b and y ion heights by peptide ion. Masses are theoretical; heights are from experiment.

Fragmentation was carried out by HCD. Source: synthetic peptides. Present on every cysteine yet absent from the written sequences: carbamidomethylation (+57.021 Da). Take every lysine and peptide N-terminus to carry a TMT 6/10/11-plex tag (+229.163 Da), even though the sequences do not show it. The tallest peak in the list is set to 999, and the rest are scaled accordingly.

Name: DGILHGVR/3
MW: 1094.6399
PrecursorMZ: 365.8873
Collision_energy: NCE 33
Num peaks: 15
175.119 350 y1
234.638 669 y4^2
274.187 50 y2
291.180 80 y5^2
331.209 839 y3
345.197 110 b1
376.232 20 y7^2
383.226 30 b5^2
402.219 679 b2
411.737 20 b6^2
468.268 669 y4
515.303 999 b3
581.352 130 y5
628.387 330 b4
751.457 10 y7

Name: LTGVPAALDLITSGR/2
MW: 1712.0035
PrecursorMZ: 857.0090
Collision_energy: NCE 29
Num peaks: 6
343.254 333 b1
600.392 999 b4
646.388 500 y6
1067.630 333 b9
1113.626 999 y11
1370.764 333 y14

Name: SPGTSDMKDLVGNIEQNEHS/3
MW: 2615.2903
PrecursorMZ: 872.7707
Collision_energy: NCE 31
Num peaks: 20
243.109 999 y2
317.202 689 b1
372.151 230 y3
486.194 250 y4
614.253 180 y5
631.844 190 b8^2
689.358 969 b9^2
743.295 100 y6
745.900 519 b10^2
774.383 410 b6
795.434 919 b11^2
823.945 180 b12^2
880.966 619 b13^2
921.964 100 y14^2
937.508 310 b14^2
1002.030 420 b15^2
1066.059 210 b16^2
1123.080 270 b17^2
1150.555 150 y19^2
1187.602 470 b18^2

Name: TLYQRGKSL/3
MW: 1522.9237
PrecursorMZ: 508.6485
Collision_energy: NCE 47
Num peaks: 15
132.102 100 y1
219.134 70 y2
331.218 979 b1
395.261 20 y5^2
444.302 999 b2
446.266 40 b5^2
459.290 20 y6^2
474.777 10 b6^2
540.822 70 y7^2
576.392 80 y3
597.364 50 y8^2
607.365 310 b3
633.413 260 y4
735.424 100 b4
948.546 60 b6

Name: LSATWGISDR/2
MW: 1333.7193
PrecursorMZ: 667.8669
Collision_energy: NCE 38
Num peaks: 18
175.119 999 y1
290.146 50 y2
343.254 310 b1
377.178 50 y3
430.286 180 b2
490.262 30 y4
501.323 140 b3
547.283 90 y5
602.371 270 b4
733.363 70 y6
788.450 90 b5
834.410 70 y7
845.472 430 b6
905.448 80 y8
958.556 120 b7
992.480 360 y9
1045.588 30 b8
1160.615 180 b9

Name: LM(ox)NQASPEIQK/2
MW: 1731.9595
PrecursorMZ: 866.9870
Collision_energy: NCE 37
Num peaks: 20
343.254 490 b1
376.276 549 y1
422.260 20 y5^2
490.290 70 b2
504.334 470 y2
604.333 60 b3
617.418 330 y3
732.391 100 b4
746.461 50 y4
803.428 110 b5
843.514 999 y5
890.460 130 b6
930.546 410 y6
1001.583 260 y7
1116.556 60 b8
1129.641 70 y8
1229.640 30 b9
1243.684 110 y9
1357.698 20 b10
1390.720 20 y10

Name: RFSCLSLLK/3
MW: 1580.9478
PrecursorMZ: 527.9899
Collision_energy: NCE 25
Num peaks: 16
193.639 30 b1^2
245.184 60 y2^2
301.726 90 y3^2
376.276 839 y1
390.705 170 b4^2
447.247 440 b5^2
489.360 999 y2
490.763 549 b6^2
547.305 749 b7^2
602.444 320 y3
603.847 559 b8^2
689.476 430 y4
802.560 90 y5
893.486 60 b5
980.518 100 b6
1093.603 50 b7

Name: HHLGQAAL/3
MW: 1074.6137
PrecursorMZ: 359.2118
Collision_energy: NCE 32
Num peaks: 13
132.102 250 y1
203.139 30 y2
252.648 240 b2^2
309.190 200 b3^2
337.700 390 b4^2
367.229 220 b1
401.730 999 b5^2
402.235 390 y4
437.248 220 b6^2
504.288 340 b2
617.372 50 b3
674.394 100 b4
802.452 10 b5

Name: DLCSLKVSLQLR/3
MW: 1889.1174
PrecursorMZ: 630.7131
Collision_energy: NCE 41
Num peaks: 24
175.119 999 y1
288.203 106 y2
345.197 659 b1
416.262 85 y3
458.281 298 b2
529.346 53 y4
536.856 64 y7^2
588.347 659 b6^2
593.398 64 y8^2
616.378 287 y5
618.312 213 b3
636.914 138 y9^2
637.881 266 b7^2
681.397 638 b8^2
705.344 287 b4
715.446 244 y6
716.929 170 y10^2
737.939 223 b9^2
773.471 468 y11^2
801.968 255 b10^2
818.428 213 b5
1072.704 117 y7
1185.788 42 y8
1272.820 53 y9

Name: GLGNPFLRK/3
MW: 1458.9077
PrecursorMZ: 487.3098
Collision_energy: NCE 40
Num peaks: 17
266.692 20 y2^2
287.192 140 b1
323.234 30 y3^2
376.276 390 y1
400.276 130 b2
445.295 80 y5^2
457.297 260 b3
502.316 20 y6^2
530.827 70 y7^2
542.827 40 b8^2
571.340 999 b4
587.369 40 y8^2
668.393 30 b5
815.461 80 b6
889.582 40 y5
928.545 40 b7
1060.646 20 y7

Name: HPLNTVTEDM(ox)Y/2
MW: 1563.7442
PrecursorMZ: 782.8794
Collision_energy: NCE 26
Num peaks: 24
182.081 30 y1
329.117 280 y2
367.229 569 b1
396.732 190 b5^2
444.144 210 y3
446.266 90 b6^2
464.282 30 b2
496.790 130 b7^2
561.311 80 b8^2
573.186 40 y4
577.366 200 b3
618.825 999 b9^2
674.234 200 y5
691.409 230 b4
692.342 270 b10^2
773.302 40 y6
792.457 310 b5
874.350 20 y7
891.525 799 b6
992.573 310 b7
1121.615 320 b8
1198.530 50 y10
1236.642 340 b9
1383.678 10 b10